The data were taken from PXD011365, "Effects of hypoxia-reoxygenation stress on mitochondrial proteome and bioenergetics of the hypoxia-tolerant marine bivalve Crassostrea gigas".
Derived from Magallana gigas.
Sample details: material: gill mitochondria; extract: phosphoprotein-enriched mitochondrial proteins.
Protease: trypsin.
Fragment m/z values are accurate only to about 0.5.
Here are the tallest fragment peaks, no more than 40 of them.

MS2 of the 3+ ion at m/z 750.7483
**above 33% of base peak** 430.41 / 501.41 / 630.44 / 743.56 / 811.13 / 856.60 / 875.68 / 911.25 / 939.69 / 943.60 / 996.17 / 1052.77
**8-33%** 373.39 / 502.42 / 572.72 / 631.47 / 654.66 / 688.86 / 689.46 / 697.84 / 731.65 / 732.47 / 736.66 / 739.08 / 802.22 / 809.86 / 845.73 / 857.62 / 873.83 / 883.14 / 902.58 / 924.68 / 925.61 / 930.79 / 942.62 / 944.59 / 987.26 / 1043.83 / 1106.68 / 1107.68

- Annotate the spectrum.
  373.39 y3, 430.41 y4, 501.41 y5, 502.42 y5 iso1, 572.72 b10^2, 630.44 y6, 631.47 y6 iso1, 654.66 b11^2, 688.86 b12-H2O^2, 697.84 b12^2, 743.56 y7, 802.22 b14-H2O^2, 811.13 b14^2, 856.60 y8, 857.62 y8 iso1, 875.68 b15^2, 883.14 y16^2, 911.25 b16^2, 925.61 y9-H2O or b8-NH3, 939.69 b17^2, 942.62 b8, 943.60 y9, 944.59 y9 iso1, 987.26 b18-H2O^2, 996.17 b18^2, 1043.83 b19-H2O^2, 1052.77 b19^2, 1106.68 y10, 1107.68 y10 iso1

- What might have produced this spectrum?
  EIKDTLIEMAYSLIEAGLIK (0.99)

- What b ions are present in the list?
  b8, b10, b11, b12, b14, b15, b16, b17, b18 and b19.